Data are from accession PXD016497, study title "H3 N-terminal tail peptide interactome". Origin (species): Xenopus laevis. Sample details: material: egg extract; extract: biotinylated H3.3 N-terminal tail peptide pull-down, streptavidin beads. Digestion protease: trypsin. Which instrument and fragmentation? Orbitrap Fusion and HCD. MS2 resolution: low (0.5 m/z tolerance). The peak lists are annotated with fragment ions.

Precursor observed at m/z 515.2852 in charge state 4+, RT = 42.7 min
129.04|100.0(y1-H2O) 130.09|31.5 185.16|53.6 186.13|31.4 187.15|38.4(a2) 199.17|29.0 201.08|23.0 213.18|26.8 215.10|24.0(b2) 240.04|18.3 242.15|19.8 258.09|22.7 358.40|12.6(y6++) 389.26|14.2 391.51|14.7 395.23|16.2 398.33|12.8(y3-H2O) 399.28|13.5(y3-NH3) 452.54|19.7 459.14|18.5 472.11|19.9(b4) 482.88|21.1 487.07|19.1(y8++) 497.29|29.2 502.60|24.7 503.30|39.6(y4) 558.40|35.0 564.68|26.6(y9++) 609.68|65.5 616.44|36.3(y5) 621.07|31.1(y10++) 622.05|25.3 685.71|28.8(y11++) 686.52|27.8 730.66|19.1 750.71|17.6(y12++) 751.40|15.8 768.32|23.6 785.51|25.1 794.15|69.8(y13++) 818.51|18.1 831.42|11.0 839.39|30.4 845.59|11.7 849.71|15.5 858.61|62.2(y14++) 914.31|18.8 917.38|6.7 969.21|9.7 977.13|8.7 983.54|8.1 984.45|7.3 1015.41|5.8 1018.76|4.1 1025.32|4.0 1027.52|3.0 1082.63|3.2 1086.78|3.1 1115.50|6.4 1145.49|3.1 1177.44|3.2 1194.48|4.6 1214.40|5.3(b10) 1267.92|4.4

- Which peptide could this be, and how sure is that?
  LTQESEELRQEVLSLRK (prob. 99%)

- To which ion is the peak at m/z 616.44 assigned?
  The peak at m/z 616.44 is assigned to y5, which represents the last 5 residues (LSLRK), charge 1+.

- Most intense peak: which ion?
  m/z: 129.04 | Ion: y1-H2O | Description: the last residue (K), charge 1+ after loss of water

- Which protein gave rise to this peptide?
  Centrosomal protein of 85 kDa isoform X1 (cep85.L, A0A1L8HED1), residues 502 to 518 (shared; other genes: 1).

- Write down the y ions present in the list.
  y4, y5, y6, y8, y9, y10, y11, y12, y13 and y14.